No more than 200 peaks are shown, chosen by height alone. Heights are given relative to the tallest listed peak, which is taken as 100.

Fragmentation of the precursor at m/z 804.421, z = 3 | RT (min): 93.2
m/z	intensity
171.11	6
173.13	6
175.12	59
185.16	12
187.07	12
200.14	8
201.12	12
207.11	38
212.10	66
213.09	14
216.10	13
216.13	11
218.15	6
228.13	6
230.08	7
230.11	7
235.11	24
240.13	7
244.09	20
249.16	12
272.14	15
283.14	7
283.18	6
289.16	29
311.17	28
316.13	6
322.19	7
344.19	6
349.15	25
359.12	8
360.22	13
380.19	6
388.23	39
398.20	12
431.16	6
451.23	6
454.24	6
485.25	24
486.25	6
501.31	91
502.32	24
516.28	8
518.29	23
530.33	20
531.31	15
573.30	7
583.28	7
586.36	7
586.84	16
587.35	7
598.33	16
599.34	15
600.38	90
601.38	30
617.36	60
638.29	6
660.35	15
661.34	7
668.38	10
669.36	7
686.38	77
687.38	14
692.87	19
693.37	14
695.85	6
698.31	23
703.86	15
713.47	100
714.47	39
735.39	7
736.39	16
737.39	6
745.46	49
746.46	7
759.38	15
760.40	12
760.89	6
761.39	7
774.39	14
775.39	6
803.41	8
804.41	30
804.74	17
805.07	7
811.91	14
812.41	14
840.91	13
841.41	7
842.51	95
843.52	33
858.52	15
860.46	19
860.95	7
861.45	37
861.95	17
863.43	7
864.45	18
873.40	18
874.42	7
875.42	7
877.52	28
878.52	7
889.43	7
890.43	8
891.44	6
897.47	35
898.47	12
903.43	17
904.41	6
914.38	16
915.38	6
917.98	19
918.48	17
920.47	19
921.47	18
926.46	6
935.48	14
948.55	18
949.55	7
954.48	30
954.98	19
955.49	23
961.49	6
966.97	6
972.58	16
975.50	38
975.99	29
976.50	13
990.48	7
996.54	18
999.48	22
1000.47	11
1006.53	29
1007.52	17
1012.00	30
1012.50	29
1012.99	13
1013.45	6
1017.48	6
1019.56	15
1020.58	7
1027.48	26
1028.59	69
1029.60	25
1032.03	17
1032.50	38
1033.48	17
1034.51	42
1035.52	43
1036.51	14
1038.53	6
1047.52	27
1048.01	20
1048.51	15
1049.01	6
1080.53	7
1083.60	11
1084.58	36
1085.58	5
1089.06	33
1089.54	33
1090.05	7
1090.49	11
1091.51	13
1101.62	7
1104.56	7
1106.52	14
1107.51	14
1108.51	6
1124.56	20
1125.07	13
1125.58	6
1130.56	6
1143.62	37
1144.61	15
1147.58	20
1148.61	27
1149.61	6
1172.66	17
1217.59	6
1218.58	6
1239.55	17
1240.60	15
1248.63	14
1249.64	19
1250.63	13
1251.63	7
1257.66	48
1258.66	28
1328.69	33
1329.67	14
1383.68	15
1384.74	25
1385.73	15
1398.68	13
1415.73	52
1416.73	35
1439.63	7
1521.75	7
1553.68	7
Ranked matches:
1. SKQTAGLPNVSANDWELVLVNR (confidence 0.90)
Mods: none; Elemental formula: C105H171N31O34; Theoretical neutral mass: 2410.2605 Da; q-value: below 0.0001
Matched peaks: 175.12 is y1, 212.10 is internal-TAG-18, 216.13 is b2, 230.11 is internal-TAG, 272.14 is y2-17, 289.16 is y2, 311.17 is internal-PNV, 344.19 is b3, 388.23 is y3, 398.20 is internal-PNVS, 501.31 is y4, 502.32 is y4 isotope, 516.28 is b5, 573.30 is b6, 583.28 is internal-PNVSAN, 600.38 is y5, 668.38 is b7-18, 669.36 is b7-17, 686.38 is b7, 687.38 is b7 isotope, 713.47 is y6, 714.47 is y6 isotope, 840.91 is b16-18^2+, 841.41 is b16-18^2+ isotope, 842.51 is y7, 843.52 is y7 isotope, 863.43 is y15^2+, 897.47 is b9, 898.47 is b9 isotope, 975.50 is y18-17^2+, 996.54 is b10, 1028.59 is y8, 1029.60 is y8 isotope, 1083.60 is b11, 1143.62 is y9, 1257.66 is y10, 1258.66 is y10 isotope, 1328.69 is y11, 1383.68 is b14, 1398.68 is y12-17, 1415.73 is y12, 1416.73 is y12 isotope
Probably co-isolated: NRFIENEEGKWLYLGEDGAAVTGSQTINGQHLYFR/5 at m/z 803.40, with 322.19 is y2, 485.25 is y3, 531.31 is b4, 660.35 is b5, 735.39 is y5, 774.39 is b6, 903.43 is b7, 920.47 is y7, 1034.51 is y8, 1217.59 is b10

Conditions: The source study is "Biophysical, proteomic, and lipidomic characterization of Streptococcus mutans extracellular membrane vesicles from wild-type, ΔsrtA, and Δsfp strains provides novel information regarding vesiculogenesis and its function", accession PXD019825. Taxon: Streptococcus mutans serotype C. Sample details: material: cytoplasmic membrane; medium: Terleckyj defined medium; genotype: srtA deletion. Digestion: trypsin. Note that the instrument was Q Exactive HF.